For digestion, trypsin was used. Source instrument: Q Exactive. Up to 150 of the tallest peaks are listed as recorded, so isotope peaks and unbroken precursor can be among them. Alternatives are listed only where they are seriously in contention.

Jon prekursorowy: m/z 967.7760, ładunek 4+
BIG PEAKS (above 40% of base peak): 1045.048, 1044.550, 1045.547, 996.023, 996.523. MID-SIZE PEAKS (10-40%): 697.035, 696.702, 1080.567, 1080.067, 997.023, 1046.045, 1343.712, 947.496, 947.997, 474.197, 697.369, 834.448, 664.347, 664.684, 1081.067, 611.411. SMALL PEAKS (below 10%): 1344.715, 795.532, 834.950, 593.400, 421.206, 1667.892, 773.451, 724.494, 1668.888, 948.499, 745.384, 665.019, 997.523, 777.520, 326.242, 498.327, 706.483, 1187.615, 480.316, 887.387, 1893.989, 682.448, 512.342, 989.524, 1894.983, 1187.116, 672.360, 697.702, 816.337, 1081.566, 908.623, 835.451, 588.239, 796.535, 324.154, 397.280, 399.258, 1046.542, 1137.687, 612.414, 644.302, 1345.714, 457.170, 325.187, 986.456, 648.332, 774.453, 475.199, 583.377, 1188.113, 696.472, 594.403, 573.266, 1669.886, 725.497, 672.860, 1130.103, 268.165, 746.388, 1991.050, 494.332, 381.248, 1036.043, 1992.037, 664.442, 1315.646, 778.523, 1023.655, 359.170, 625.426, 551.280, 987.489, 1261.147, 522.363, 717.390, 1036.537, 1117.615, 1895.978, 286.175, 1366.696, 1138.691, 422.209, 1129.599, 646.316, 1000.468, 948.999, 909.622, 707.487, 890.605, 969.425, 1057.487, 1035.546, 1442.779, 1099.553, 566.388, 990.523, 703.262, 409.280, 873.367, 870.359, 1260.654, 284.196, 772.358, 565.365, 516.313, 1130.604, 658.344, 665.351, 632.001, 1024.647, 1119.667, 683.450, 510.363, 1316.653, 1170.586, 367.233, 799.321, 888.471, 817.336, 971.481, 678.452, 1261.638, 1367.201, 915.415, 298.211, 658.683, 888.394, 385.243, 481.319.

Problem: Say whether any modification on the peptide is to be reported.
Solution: None to report.

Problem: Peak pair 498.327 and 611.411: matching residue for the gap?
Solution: Observed 113.084, residue mass 113.084, matched to leucine or isoleucine (L/I).

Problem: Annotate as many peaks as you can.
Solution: y4 = 516.313, y7 +TGV = 773.451, y8 +D = 888.471, y9 +T = 989.524, y10 +K = 1117.615, y12 +PE = 1343.712, y12^2 = 672.360, y13 +V = 1442.779, y15 +PQ = 1667.892, y15^2 = 834.448, y17 +PE = 1893.989, y17^2 = 947.496, y17^3 = 632.001, y18 +P = 1991.050, y18^2 = 996.023, y18^3 = 664.347, y19^2 +P = 1044.550, y19^3 = 696.702, y20^2 +A = 1080.067, y21^2 +V = 1129.599, y22^2 +D = 1187.116, y23^2 +F = 1260.654, y27^3 = 987.489, b3 +LVL = 326.242, b4 +A = 397.280, b5 +T = 498.327, b6 +L = 611.411, b7 +L = 724.494, b8 +A = 795.532, b9 +L = 908.623, b11 +DN = 1137.687, y19-H2O^2 = 1035.546, y19-NH3^2 = 1036.043, b5-H2O = 480.316, b6-H2O = 593.400, b7-H2O = 706.483, b8-H2O = 777.520, b9-H2O = 890.605, b11-H2O = 1119.667, VAP internal = 268.165, VLA internal = 284.196, LAT internal = 286.175, LLA internal = 298.211, PPE internal = 324.154, PQV internal = 325.187, PNF internal = 359.170, VLAT internal = 385.243, LATL internal = 399.258, PPPE internal = 421.206, PNFD internal = 474.197, PEPQV internal = 551.280, PNFDV internal = 573.266, PNFDVA internal = 644.302, PPPEPQ internal = 646.316, PPEPQV internal = 648.332, PPPE internal isotope = 422.209, PNFD internal isotope = 475.199, b5-H2O isotope = 481.319, b6-H2O isotope = 594.403, b6 isotope = 612.414, y18^3 isotope = 664.684, y18^3 2nd isotope = 665.019, y18^3 3rd isotope = 665.351, y12^2 isotope = 672.860, y19^3 isotope = 697.035, y19^3 2nd isotope = 697.369, y19^3 3rd isotope = 697.702, b7-H2O isotope = 707.487, b7 isotope = 725.497, y7 isotope = 774.453, b8-H2O isotope = 778.523, b8 isotope = 796.535, y15^2 isotope = 834.950, y15^2 2nd isotope = 835.451, b9 isotope = 909.622, y17^2 isotope = 947.997, y17^2 2nd isotope = 948.499, y17^2 3rd isotope = 948.999, y9 isotope = 990.523, y18^2 isotope = 996.523, y18^2 2nd isotope = 997.023, y18^2 3rd isotope = 997.523, y19-NH3^2 isotope = 1036.537, y19^2 isotope = 1045.048, y19^2 2nd isotope = 1045.547, y19^2 3rd isotope = 1046.045, y20^2 isotope = 1080.567, y20^2 2nd isotope = 1081.067, y20^2 3rd isotope = 1081.566, y21^2 isotope = 1130.103, y21^2 2nd isotope = 1130.604, b11 isotope = 1138.691, y22^2 isotope = 1187.615, y22^2 2nd isotope = 1188.113, y23^2 isotope = 1261.147, y23^2 2nd isotope = 1261.638, y12 isotope = 1344.715, y12 2nd isotope = 1345.714, y15 isotope = 1668.888, y15 2nd isotope = 1669.886, y17 isotope = 1894.983, y17 2nd isotope = 1895.978, y18 isotope = 1992.037

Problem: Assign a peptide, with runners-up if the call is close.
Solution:
1. LVLATLLALDNPNFDVAPPPEPQVPEKTDTGVLVER - confident

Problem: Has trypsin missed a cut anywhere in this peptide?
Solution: The chain stayed uncut after K27, which makes 1.

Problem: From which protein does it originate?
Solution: Outer membrane efflux protein domain protein (MXAN_6487, Q1CYB4), residues 210 to 245.

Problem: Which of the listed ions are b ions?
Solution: b3, b4, b5, b6, b7, b8, b9 and b11.

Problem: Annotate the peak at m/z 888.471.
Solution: You are looking at y8 at m/z 888.471, which corresponds to the last 8 residues (DTGVLVER), charge 1+.